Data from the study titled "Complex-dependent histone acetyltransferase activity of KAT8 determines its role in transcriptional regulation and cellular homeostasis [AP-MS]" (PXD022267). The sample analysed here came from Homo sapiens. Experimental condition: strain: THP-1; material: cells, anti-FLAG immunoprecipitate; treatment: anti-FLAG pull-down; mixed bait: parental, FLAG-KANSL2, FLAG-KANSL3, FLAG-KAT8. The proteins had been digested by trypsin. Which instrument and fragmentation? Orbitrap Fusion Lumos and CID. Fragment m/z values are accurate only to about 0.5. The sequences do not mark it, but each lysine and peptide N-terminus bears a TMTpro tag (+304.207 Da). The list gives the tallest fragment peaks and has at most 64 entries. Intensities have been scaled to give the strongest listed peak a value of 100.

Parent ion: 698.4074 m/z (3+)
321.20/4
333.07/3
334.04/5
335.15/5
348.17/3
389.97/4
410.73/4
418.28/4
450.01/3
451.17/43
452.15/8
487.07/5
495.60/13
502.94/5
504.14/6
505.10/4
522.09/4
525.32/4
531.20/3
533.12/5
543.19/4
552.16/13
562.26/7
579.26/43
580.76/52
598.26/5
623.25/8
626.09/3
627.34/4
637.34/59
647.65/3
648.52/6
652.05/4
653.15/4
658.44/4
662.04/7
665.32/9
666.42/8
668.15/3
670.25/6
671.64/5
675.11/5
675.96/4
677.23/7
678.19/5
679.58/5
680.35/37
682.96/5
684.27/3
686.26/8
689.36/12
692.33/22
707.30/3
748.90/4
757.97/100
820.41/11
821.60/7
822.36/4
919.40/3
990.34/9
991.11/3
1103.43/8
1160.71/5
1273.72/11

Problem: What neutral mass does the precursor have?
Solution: Multiplying (m/z − 1.00728) by 3 gives a neutral mass of 2092.200 Da.

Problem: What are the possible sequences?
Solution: IEDEQALGIQLQK
Conf.: secure, 99%

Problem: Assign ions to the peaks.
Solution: 418.28 (b(1)); 451.17 (y(1)); 452.15 (y(1) iso1); 495.60 (b(6)++ or y(6)++); 552.16 (b(7)++ or y(7)++); 562.26 (y(2)-NH3); 579.26 (y(2)); 580.76 (b(8)++); 637.34 (b(9)++); 692.33 (y(3)); 757.97 (b(11)++); 820.41 (y(4)); 821.60 (y(4) iso1); 919.40 (b(5)); 990.34 (b(6)); 1103.43 (b(7)); 1273.72 (b(9))

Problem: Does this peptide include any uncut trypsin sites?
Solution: Count: 0.

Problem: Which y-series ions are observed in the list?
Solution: y1, y2, y3 and y4.

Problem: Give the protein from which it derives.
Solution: Myosin-2 (MYH2, Q9UKX2), residues 1100 to 1112.

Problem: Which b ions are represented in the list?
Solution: b1, b5, b6, b7, b8, b9 and b11.